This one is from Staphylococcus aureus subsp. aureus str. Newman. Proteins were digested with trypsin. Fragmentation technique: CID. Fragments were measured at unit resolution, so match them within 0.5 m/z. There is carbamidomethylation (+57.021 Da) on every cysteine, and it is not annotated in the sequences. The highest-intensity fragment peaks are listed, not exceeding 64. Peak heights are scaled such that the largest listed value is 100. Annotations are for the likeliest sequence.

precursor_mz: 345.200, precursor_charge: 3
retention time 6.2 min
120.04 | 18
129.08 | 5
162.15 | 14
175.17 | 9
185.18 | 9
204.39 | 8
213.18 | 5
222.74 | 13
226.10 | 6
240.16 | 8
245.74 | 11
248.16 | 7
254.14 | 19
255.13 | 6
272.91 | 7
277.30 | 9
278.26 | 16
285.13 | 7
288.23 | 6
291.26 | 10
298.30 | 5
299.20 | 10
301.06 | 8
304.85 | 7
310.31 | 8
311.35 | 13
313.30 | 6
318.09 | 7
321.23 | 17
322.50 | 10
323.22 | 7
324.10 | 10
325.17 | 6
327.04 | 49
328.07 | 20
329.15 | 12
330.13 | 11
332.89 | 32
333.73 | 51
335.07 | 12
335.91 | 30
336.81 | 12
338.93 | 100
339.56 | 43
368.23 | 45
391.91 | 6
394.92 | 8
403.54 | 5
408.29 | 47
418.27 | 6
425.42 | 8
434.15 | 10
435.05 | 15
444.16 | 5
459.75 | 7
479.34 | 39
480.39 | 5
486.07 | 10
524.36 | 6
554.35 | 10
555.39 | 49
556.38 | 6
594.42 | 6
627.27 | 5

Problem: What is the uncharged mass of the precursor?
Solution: The calculation (m/z − 1.00728) × 3 returns 1032.578 Da.

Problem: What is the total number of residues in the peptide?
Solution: Peptide length = 8 residues.

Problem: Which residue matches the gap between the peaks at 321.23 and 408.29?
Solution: They sit 87.06 apart, and that matches serine (S) (residue mass 87.03).

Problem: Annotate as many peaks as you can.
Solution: 120.04 [Imm-F] | 185.18 [y1] | 226.10 [a2] | 240.16 [b4^2] | 254.14 [b2] | 278.26 [y4^2] | 321.23 [y2] | 323.22 [a3] | 339.56 [prec-H2O^3] | 408.29 [y3] | 479.34 [b4] | 480.39 [b4 iso1] | 555.39 [y4] | 556.38 [y4 iso1]

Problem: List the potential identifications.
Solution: R[+10.0083]SPQFSK[+8.0142]R[+10.0083] (confidence 85%)

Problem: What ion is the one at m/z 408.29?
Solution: The ion y3 accounts for m/z 408.29: the last 3 residues (SKR), charge 1+.

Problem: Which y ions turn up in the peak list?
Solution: y1, y2, y3 and y4.